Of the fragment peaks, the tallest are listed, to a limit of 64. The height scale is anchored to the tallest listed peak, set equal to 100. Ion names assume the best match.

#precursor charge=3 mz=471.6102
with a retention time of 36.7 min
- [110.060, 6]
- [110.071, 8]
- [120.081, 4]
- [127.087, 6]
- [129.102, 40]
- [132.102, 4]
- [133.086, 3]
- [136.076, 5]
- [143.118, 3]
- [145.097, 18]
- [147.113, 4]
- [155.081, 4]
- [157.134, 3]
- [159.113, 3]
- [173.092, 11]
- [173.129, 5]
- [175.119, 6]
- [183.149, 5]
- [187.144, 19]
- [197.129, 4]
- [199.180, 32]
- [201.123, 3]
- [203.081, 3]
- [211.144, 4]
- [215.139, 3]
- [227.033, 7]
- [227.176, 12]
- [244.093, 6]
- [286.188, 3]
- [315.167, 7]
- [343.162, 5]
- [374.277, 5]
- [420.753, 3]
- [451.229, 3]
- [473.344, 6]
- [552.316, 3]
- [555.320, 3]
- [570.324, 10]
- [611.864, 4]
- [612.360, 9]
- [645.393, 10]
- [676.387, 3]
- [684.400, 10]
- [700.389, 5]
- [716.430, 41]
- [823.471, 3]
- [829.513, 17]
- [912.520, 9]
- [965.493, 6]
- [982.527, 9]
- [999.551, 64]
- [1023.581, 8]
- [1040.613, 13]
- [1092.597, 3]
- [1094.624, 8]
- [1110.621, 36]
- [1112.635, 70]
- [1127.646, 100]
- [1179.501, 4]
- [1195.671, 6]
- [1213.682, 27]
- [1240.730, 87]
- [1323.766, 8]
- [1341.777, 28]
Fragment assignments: 110.071 [H immonium]; 129.102 [y_1-H2O+]; 145.097 [a_2+]; 147.113 [y_1+]; 155.081 [b_2-H2O+]; 173.092 [b_2+]; 173.129 [internal-LS-CO]; 187.144 [internal-TL-CO]; 197.129 [internal-TL-H2O]; 201.123 [internal-LS]; 215.139 [internal-TL]; 286.188 [y_2-NH3+]; 420.753 [y_6++]; 611.864 [y_10-H2O++]; 612.360 [y_10-NH3++]; 684.400 [y_5+]; 823.471 [y_6-NH3+]; 1023.581 [y_8-NH3+]; 1040.613 [y_8+]; 1092.597 [b_10-H2O+]; 1127.646 [y_9+]; 1240.730 [y_10+]; 1323.766 [y_11-H2O+]; 1341.777 [y_11+]
Best match: ATLSSIRHMIRK
Certainty: 99%
Theoretical neutral mass: 1411.8082 Da; Mass error: +0.4 ppm; Share of listed intensity explained: 46%; Backbone bonds with an ion: 7 of 11; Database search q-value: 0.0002; Protein: Large ribosomal subunit protein eL28 (RPL28, P46779); Taxon: Homo sapiens

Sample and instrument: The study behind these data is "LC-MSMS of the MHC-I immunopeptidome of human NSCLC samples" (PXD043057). The specimen is from Homo sapiens. The sample: material: lung tumor tissue; clinical group: non-small cell lung carcinoma; extract: MHC class I immunoprecipitation (W6/32), eluted peptides. The peptides went into the measurement without being digested by a protease. Measured on orbitrap.